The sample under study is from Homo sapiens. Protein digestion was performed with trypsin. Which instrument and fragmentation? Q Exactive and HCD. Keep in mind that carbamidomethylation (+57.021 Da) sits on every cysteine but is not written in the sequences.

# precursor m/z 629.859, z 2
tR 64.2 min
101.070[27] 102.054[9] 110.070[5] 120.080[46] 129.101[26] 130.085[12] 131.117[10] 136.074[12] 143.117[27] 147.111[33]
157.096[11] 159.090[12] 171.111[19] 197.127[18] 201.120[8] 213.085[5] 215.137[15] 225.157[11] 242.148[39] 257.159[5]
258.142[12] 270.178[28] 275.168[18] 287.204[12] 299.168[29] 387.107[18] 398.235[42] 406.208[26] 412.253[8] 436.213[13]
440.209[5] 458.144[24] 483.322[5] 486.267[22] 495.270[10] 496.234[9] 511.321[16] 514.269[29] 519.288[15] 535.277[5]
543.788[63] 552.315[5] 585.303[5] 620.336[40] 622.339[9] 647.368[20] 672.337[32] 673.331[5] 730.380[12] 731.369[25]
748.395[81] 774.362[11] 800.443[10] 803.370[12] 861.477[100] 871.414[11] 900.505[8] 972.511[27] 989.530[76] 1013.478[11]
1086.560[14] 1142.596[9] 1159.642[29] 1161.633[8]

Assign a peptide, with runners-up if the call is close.
- VGIQIQTLMQK | 99%

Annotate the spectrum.
mz,ion
101.070,immonium Q
129.101,a2
130.085,y1-17
143.117,int. GI-28
147.111,y1
157.096,b2
171.111,int. GI
197.127,int. TL-18
215.137,int. TL
242.148,int. IQ
257.159,y2-18
258.142,y2-17
270.178,b3
275.168,y2
299.168,int. GIQ
398.235,b4
406.208,y3
412.253,int. GIQI
483.322,a5
486.267,y8-18^2
495.270,y8^2
511.321,b5
519.288,y4
620.336,y5
730.380,y6-18
731.369,y6-17
748.395,y6
861.477,y7
972.511,y8-17
989.530,y8
1159.642,y10

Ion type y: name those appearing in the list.
y1, y2, y3, y4, y5, y6, y7, y8 and y10.

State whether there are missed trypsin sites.
None present.